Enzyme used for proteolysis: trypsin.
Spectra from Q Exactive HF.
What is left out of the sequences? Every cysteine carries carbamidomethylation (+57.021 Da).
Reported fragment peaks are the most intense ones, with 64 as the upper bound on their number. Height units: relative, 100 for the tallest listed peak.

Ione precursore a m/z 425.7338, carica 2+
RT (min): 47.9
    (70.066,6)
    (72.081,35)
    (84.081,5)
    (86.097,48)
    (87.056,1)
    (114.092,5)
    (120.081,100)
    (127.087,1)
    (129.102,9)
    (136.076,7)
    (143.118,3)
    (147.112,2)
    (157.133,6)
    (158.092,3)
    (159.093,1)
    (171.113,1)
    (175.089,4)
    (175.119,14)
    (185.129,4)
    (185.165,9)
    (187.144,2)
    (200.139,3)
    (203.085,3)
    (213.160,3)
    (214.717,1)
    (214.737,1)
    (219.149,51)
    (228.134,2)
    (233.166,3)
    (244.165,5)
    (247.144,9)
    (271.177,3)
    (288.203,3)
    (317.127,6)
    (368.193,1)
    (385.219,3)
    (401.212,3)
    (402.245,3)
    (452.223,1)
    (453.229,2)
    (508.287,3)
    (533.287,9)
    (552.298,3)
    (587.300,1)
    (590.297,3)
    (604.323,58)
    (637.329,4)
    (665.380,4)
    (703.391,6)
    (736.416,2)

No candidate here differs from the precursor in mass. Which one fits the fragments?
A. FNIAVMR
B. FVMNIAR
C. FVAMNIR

Option: C; peptide: FVAMNIR. Matched b and y ions per candidate: 2 for A, 4 for B and 7 for C.

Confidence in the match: 0.99
Peak assignments:
72.081 imm. V
86.097 imm. L/I
87.056 imm. N
120.081 imm. F
143.118 VA-CO internal
158.092 y1-NH3
171.113 VA internal
175.089 AM-CO internal
175.119 y1
200.139 NI-CO internal
203.085 AM internal
219.149 a2
228.134 NI internal
247.144 b2
271.177 y2-NH3
288.203 y2
317.127 AMN internal
385.219 y3-NH3
402.245 y3
533.287 y4
587.300 y5-NH3
604.323 y5
703.391 y6